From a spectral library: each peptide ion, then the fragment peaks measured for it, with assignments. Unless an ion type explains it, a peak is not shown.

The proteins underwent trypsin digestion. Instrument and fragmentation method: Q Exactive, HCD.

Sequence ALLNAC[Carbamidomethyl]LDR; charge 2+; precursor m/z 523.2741
86.097 100 immonium L/I
87.056 1 immonium N
88.039 3 immonium D
133.043 1 immonium C(cam)
157.133 66 a2
175.118 21 y1
185.128 53 b2
186.087 1 internal NA
199.180 8 internal LL-CO
200.138 3 internal LN-CO
201.123 4 internal LD-CO
227.174 4 internal LL
228.133 11 internal LN
229.117 2 internal LD
290.144 4 y2
298.212 6 b3
299.170 5 internal LNA
317.652 1 y5^2
341.217 1 internal LLN
395.226 1 b4-NH3
403.227 8 y3
422.700 3 y7-NH3^2
431.211 5 y7^2
483.287 2 b5
514.758 3 p-NH3^2
563.257 20 y4
634.294 30 y5
731.316 6 y6-NH3
748.336 63 y6
844.389 6 y7-NH3
861.420 44 y7
P(correct): 99%

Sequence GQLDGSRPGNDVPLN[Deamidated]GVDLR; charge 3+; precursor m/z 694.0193
169.060 28 b2-NH3
175.118 17 y1
186.087 66 b2
288.202 65 y2
299.170 9 b3
384.150 6 internal PGND
442.743 45 y8^2
549.247 6 b11^2
559.316 31 y5
590.271 6 b12-NH3^2
597.284 9 internal PLN[Deamidated]GVD
598.782 13 b12^2
674.344 59 y6
714.351 10 b7
787.427 18 y7
833.924 35 y16^2
884.480 100 y8
891.438 53 y17^2
947.980 64 y18^2
983.553 5 y9
1080.461 5 b11-NH3
1097.492 33 b11
1196.559 34 b12
P(correct): 99%